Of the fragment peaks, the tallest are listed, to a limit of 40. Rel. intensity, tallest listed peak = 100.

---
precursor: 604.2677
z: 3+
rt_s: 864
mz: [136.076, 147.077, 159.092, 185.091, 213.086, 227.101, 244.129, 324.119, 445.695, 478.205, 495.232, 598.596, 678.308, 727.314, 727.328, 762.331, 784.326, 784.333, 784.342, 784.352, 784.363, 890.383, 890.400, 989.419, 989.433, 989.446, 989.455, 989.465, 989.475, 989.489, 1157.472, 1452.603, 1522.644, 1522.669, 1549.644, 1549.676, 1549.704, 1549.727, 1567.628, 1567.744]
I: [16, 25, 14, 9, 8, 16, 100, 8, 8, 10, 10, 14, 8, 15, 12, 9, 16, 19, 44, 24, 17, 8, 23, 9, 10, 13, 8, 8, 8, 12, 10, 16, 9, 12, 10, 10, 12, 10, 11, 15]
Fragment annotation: 147.077 y1, 244.129 y2, 213.086 b2, 478.205 b5, 762.331 b7, 890.383 b8, 445.695 b8^2, 989.455 b9, 495.232 b9^2, 727.314 b12^2, 784.342 b13^2, 227.101 y2-17, 1549.676 b13-18, 185.091 a2, 598.596 precursor-17^3, 136.076 Y immonium, 159.092 W immonium
Call: DPAGHFHQVWYDNPQ
Confidence: near certain
Other possibilities: none
Modifications: none
Formula: C83H107N23O24
Calculated monoisotopic mass: 1809.7859 Da
Share of listed intensity explained: 52%
Bond coverage: 8 of 14
Organism: Homo sapiens
Neutral mass: 1809.781 Da
Order not fixed by the main ion series: D1-P2, A3-H5, F6-H7, W10-D12

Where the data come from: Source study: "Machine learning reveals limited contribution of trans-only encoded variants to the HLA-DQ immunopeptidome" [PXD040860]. This one is from Homo sapiens. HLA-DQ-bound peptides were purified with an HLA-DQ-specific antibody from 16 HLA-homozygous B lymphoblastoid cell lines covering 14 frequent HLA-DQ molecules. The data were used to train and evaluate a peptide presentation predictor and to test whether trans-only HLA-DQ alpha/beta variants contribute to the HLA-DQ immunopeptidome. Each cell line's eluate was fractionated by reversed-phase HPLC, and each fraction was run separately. Recorded for this sample: run type: fraction series; strain: IHW09004; material: HLA-homozygous B lymphoblastoid cells; medium: RPMI with 15% fetal bovine serum and sodium pyruvate; extract: HLA-DQ-bound peptides (SPVL3 antibody affinity eluate); fraction: RP-HPLC fraction 20. The peptides were measured without protease digestion. Instrument: TripleTOF 5600.